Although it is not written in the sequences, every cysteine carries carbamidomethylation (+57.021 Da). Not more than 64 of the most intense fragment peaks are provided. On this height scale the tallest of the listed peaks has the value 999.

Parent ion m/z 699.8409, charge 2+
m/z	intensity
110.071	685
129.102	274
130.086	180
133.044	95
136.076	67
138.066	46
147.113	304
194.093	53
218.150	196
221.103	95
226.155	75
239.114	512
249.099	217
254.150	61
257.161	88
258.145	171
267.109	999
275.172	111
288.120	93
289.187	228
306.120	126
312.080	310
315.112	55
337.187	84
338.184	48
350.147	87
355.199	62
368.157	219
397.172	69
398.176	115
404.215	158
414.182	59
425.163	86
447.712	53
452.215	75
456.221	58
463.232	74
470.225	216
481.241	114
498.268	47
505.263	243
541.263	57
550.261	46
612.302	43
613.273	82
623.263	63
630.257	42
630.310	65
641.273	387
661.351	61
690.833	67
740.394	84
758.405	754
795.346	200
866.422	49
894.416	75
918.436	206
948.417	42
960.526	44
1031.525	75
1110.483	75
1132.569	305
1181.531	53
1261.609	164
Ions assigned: 147.113 is y1 +K, 218.150 is y2 +A, 289.187 is y3 +A, 404.215 is y4 +D, 505.263 is y5 +T, 661.351 is y7 +GV, 758.405 is y8 +P, 918.436 is y9 +C, 1031.525 is y10 +L, 1132.569 is y11 +T, 1261.609 is y12 +E, 267.109 is b2 +HE, 368.157 is b3 +T, 481.241 is b4 +L, 641.273 is b5 +C, 795.346 is b7 +PG, 398.176 is b7++, 894.416 is b8 +V, 447.712 is b8++, 1110.483 is b10 +TD, 1181.531 is b11 +A, 129.102 is y1-H2O, 130.086 is y1-NH3, 740.394 is y8-H2O, 249.099 is b2-H2O, 350.147 is b3-H2O, 463.232 is b4-H2O, 623.263 is b5-H2O, 239.114 is a2, 613.273 is a5, 866.422 is a8, 690.833 is p-H2O++, 254.150 is int. PGV, 258.145 is int. GVT, 288.120 is int. TDA, 315.112 is int. CPG, 355.199 is int. PGVT, 414.182 is int. CPGV, 470.225 is int. PGVTD, 541.263 is int. PGVTDA, 110.071 is imm(H), 133.044 is imm(C(cam))
Potential peptides: {"HETLCPGVTDAAK": "very strong, 99%"}
Chemical formula: C58H95N17O21S; Theoretical neutral mass: 1397.6609 Da; Mass error: +4.5 ppm; Share of listed intensity explained: 83%; Organism: Homo sapiens; Residues whose order the peaks leave open: none

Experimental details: Source organism: Homo sapiens. The sample: clinical group: histologically normal; time: adult; material: colon; extract: basic reversed-phase peptide fractionation; method: basic reversed-phase fractionation, LTQ Orbitrap Elite; fraction: 20. Fragmentation mode: HCD.